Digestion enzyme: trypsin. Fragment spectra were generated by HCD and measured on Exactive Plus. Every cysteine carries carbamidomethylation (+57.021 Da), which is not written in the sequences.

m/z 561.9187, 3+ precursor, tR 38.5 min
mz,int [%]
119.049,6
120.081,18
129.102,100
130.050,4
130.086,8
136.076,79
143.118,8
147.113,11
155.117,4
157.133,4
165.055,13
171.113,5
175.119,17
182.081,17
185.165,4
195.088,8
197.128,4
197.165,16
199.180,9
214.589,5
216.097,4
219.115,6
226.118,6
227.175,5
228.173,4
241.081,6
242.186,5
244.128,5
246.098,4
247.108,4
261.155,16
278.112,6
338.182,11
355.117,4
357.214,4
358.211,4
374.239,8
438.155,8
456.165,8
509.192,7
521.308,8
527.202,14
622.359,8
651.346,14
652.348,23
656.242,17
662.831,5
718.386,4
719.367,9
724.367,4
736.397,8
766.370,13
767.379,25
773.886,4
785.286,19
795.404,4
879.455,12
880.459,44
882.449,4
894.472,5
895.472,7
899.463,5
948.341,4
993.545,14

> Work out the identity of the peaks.
120.081 → immonium F
129.102 → y1-H2O+
130.086 → y1-NH3+
136.076 → immonium Y
147.113 → y1+
195.088 → b2+
244.128 → y2-NH3+
261.155 → y2+
355.117 → b3+
357.214 → y3-NH3+
374.239 → y3+
438.155 → b4-H2O+
456.165 → b4+
509.192 → b5-H2O+
521.308 → y4+
527.202 → b5+
622.359 → y5+
656.242 → b6+
718.386 → y6-H2O+
719.367 → y6-NH3+
736.397 → y6+
785.286 → b7+
899.463 → y7+
948.341 → b8+

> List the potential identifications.
HGCTAEEYNTFLNK
Conf.: near certain